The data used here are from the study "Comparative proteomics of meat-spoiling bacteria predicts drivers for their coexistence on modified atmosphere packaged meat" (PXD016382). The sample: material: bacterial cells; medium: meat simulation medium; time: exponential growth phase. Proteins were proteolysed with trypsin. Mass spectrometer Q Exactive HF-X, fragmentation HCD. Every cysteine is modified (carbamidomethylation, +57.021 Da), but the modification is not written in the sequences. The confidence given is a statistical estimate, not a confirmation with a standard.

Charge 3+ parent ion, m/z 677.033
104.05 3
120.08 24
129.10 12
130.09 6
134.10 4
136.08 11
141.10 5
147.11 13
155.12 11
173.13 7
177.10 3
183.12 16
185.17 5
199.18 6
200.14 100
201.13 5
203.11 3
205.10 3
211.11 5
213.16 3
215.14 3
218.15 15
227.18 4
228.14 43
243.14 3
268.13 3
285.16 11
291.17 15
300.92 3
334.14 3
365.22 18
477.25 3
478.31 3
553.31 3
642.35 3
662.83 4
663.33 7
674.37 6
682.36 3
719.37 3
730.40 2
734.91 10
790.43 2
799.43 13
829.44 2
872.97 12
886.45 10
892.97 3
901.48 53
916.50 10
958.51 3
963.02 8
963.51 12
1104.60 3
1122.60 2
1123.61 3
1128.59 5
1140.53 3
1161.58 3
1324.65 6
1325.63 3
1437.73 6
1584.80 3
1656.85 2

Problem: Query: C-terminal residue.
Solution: It is lysine (K).

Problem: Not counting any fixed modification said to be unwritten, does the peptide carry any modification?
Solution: Yes, it has deamidation on N10.

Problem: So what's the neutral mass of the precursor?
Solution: Taking the proton mass 1.00728 off the m/z and then multiplying by 3 gives 2028.077 Da.

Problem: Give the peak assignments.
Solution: 120.08 immonium F; 129.10 y1-H2O; 130.09 y1-NH3; 136.08 immonium Y; 147.11 y1; 177.10 int(GF-CO); 183.12 y3²⁺; 200.14 a2; 201.13 y2-NH3; 205.10 int(GF); 211.11 b2-NH3; 215.14 int(EI-CO); 218.15 y2; 228.14 b2; 243.14 int(EI); 268.13 b3-NH3; 285.16 b3; 334.14 int(GFE); 365.22 y3; 478.31 y4; 734.91 y13²⁺; 790.43 y14-H2O²⁺; 799.43 y14²⁺; 872.97 y15²⁺; 892.97 y16-NH3²⁺; 901.48 y16²⁺; 916.50 y8; 1128.59 y10

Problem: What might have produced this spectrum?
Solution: NLGFEIARPN(+0.98)GAFYIFAK
Confidence: high, 95%

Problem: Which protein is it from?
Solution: Aminotransferase (RAK27_07415, A0AAW9K0T9, Carnobacterium maltaromaticum), residues 309 to 326; number of other genes with the same peptide: 1.

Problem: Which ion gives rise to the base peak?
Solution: Assignment for m/z 200.14: a2, i.e. the first 2 residues (NL), charge 1+, minus CO.

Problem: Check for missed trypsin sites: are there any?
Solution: None present.